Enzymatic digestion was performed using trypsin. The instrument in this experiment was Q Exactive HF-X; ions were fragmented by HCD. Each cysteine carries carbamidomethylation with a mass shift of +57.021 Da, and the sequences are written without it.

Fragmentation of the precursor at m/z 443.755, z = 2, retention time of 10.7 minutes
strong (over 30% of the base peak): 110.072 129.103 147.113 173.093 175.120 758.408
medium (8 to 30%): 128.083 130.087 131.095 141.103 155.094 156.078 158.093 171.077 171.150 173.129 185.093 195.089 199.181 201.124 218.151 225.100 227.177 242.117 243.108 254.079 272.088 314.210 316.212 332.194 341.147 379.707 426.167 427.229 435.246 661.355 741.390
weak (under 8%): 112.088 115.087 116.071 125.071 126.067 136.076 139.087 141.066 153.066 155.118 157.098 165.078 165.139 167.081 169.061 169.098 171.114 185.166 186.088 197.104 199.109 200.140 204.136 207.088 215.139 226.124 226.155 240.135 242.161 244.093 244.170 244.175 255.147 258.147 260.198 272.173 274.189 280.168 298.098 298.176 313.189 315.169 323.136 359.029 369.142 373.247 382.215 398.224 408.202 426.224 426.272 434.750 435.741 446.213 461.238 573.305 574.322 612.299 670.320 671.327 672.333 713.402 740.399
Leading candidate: KPSIENAK
Posterior probability: 0.99
Modifications: none; Molecular formula: C38H67N11O13; Calculated monoisotopic mass: 885.4920 Da; Share of listed intensity explained: 35%; Cleavages seen: 7 of 7; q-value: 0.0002; Order not shown by the fragments: none
Peaks accounted for:
m/z 129.10: y1-H2O
m/z 130.09: y1-NH3
m/z 147.11: y1
m/z 200.14: y2-H2O
m/z 201.12: y2-NH3
m/z 218.15: y2
m/z 226.16: b2
m/z 280.17: int PSI-H2O
m/z 298.18: int PSI
m/z 313.19: b3
m/z 315.17: y3-NH3
m/z 332.19: y3
m/z 379.71: y7^2+
m/z 426.27: b4
m/z 434.75: precursor-H2O^2+
m/z 435.25: precursor-NH3^2+
m/z 461.24: y4
m/z 574.32: y5
m/z 612.30: int PSIENA
m/z 661.36: y6
m/z 740.40: b7
m/z 758.41: y7